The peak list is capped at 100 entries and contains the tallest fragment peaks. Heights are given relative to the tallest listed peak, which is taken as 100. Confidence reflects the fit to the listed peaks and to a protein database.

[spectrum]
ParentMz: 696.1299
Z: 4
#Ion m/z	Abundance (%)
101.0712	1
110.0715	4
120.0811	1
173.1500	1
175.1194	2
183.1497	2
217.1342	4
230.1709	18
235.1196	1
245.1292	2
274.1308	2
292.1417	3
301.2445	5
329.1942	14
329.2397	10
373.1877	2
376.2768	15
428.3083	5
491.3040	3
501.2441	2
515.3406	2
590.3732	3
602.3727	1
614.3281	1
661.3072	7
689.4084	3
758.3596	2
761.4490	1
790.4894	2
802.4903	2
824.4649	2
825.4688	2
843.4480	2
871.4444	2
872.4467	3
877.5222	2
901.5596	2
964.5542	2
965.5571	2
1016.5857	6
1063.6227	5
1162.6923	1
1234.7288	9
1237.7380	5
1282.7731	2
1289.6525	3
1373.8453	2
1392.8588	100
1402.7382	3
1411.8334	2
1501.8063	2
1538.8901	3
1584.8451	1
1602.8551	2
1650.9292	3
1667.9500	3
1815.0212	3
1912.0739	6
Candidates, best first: {"GPHPSQGPIPFQQQK(tmt)TPLLGDGPR": "90%"}
Elemental formula: C122[13C]4H198N35[15N]O35; Error: -0.7 ppm; Share of listed intensity explained: 24%; Bonds covered: 11 of 23; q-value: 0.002; Taxon: Homo sapiens; Measured neutral mass: 2780.490 Da; Residues the ladder does not order: G1-H3, P4-G7, P10-Q12, K15-T16, P17-L18, G20-D21, G22-P23
Fragment annotation: 101.07 = immonium Q; 110.07 = immonium H; 120.08 = immonium F; 175.12 = y1; 230.17 = whole tag; 274.13 = b3-H2O; 292.14 = b3; 329.19 = y3; 501.24 = y5; 614.33 = y6; 661.31 = b7; 758.36 = b8; 824.46 = y8; 825.47 = y13-NH3^2+; 843.45 = a9; 871.44 = b9; 1282.77 = y10; 1538.89 = y12

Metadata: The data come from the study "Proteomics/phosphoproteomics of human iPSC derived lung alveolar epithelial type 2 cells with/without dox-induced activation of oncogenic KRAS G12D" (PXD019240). The sample is from Homo sapiens. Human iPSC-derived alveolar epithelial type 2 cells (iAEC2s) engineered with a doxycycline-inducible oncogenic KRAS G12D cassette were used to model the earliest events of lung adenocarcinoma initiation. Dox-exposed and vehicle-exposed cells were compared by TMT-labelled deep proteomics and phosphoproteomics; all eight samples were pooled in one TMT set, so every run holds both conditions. Sample conditions: strain: iPSC line with NKX2-1 GFP and SFTPC tdTomato reporters; material: iPSC-derived alveolar epithelial type 2 cells; genotype: doxycycline-inducible KRAS G12D in AAVS1; extract: whole proteome; tmt mix: doxycycline vs vehicle. Enzyme: trypsin. Tandem mass spectra were obtained on Q Exactive HF-X. Note that fragments of known charge are reported as if singly charged.